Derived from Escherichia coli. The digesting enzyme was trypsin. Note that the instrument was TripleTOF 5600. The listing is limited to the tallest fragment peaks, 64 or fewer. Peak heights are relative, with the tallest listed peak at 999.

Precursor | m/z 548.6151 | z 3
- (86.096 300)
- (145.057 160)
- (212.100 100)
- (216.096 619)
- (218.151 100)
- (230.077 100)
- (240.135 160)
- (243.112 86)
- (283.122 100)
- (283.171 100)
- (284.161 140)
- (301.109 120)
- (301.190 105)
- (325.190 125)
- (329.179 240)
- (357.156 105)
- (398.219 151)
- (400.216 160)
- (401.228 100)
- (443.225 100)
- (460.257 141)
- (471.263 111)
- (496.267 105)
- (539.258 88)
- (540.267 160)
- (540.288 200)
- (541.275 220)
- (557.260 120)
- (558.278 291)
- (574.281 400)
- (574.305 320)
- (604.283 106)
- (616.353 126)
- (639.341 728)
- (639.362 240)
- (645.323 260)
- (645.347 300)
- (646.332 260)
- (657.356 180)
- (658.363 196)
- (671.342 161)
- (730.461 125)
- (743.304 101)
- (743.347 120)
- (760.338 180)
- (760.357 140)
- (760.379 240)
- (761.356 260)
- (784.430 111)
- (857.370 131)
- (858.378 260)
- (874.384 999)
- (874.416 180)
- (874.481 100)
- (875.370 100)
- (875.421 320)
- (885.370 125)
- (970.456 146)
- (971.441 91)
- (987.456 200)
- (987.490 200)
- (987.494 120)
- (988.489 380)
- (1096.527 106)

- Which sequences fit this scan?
  SGALAGTVLNDANNQAK
ID confidence: almost certain
Lower-ranked matches: -

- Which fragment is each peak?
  [(639.341, "b8-H2O"), (216.096, "b3"), (574.305, "y5"), (86.096, "L/I immonium"), (558.278, "b7"), (645.323, "y6"), (329.179, "b4"), (987.490, "y9"), (540.288, "b7-H2O"), (657.356, "b8"), (874.416, "y8"), (400.216, "b5"), (970.456, "y9-NH3"), (460.257, "y4"), (760.357, "y7"), (857.370, "y8-NH3"), (557.260, "y5-NH3"), (443.225, "y4-NH3"), (218.151, "y2")]

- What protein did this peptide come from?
  D-galactose/methyl-galactoside binding periplasmic protein MglB (mglB, P0AEE5), residues 270 to 286.

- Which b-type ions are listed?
  b3, b4, b5, b7 and b8.

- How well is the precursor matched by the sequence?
  m/z (calc) = 548.6164; error = -2.4 ppm.